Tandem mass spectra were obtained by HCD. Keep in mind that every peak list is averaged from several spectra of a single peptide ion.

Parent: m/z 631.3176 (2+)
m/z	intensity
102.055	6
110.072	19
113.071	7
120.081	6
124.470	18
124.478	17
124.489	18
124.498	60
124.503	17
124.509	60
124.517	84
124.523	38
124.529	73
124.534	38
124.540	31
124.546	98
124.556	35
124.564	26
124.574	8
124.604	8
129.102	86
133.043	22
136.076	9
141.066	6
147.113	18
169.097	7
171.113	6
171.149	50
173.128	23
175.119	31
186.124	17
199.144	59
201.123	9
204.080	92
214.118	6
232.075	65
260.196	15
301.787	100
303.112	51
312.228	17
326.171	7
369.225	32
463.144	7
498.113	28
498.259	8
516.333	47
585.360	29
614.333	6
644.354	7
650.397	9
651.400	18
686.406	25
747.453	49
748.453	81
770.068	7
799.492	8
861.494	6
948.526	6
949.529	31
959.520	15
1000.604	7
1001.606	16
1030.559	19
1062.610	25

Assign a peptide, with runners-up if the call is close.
{"C[Carbamidomethyl]AAC[Carbamidomethyl]ITPVELK": "99%"}

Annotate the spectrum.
[(147.11, "y1+"), (260.20, "y2+"), (585.36, "y5+"), (686.41, "y6+"), (799.49, "y7+"), (959.52, "y8+"), (1030.56, "y9+"), (232.08, "b2+"), (303.11, "b3+"), (463.14, "b4+"), (129.10, "y1-H2O+"), (133.04, "a1+"), (204.08, "a2+"), (102.06, "imm. E")]

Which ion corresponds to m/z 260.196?
The peak at m/z 260.196 is y2+: the last 2 residues (LK), charge 1+.

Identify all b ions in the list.
b2, b3 and b4.

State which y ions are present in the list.
y1, y2, y5, y6, y7, y8 and y9.